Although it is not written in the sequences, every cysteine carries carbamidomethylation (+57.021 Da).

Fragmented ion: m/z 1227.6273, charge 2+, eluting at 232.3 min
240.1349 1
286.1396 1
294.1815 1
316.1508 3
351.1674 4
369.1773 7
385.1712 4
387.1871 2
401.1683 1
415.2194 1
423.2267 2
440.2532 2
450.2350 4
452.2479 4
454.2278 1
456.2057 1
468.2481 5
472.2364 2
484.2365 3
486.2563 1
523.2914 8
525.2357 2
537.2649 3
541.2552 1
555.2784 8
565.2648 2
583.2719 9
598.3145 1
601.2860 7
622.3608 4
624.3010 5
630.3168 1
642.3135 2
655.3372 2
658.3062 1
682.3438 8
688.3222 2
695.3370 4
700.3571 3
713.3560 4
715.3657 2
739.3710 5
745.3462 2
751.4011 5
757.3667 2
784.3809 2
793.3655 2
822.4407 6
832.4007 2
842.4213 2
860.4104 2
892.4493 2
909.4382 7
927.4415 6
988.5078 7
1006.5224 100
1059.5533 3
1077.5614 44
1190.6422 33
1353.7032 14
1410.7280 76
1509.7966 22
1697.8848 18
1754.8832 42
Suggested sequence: EGVTVDVGSTVGYLAPSAEVASAFK (confident, 99%)
Elemental formula: C109H172N26O38 | Monoisotopic mass: 2453.2326 Da | Error: +3.0 ppm | Explained intensity: 86% | Protein's organism: Toxoplasma gondii | Measured neutral mass: 2453.240 Da
Identified fragments: b3 = 286.1396 | y2 = 294.1815 | internal-TVD = 316.1508 | b4-H2O = 369.1773 | internal-PSAE = 385.1712 | b4 = 387.1871 | internal-VTVD = 415.2194 | y4 = 452.2479 | b5-H2O = 468.2481 | b5 = 486.2563 | y5 = 523.2914 | internal-PSAEVA = 555.2784 | b6-H2O = 583.2719 | b6 = 601.2860 | y6 = 622.3608 | b7-H2O = 682.3438 | b7 = 700.3571 | b8-H2O = 739.3710 | y7 = 751.4011 | b8 = 757.3667 | y8 = 822.4407 | y9-NH3 = 892.4493 | b10-H2O = 927.4415 | y10-H2O = 988.5078 | y10 = 1006.5224 | y11-H2O = 1059.5533 | y11 = 1077.5614 | y12 = 1190.6422 | y13 = 1353.7032 | y14 = 1410.7280 | y15 = 1509.7966 | y17 = 1697.8848 | y18 = 1754.8832

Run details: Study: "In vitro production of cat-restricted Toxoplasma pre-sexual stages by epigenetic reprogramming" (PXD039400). The study covers Homo sapiens and Toxoplasma gondii RH. The sample: strain: RH AP2XII-1 mAID / AP2XI-2 mAID; material: infected human foreskin fibroblast cells; genotype: AP2XII-1 and AP2XI-2 conditional double knockdown (auxin-inducible degron); treatment: indole-3-acetic acid (AP2 depletion); time: 48 h; medium: DMEM with 10% fetal bovine serum. Enzymatic digestion was performed using trypsin. Instrument of acquisition: Q Exactive HF.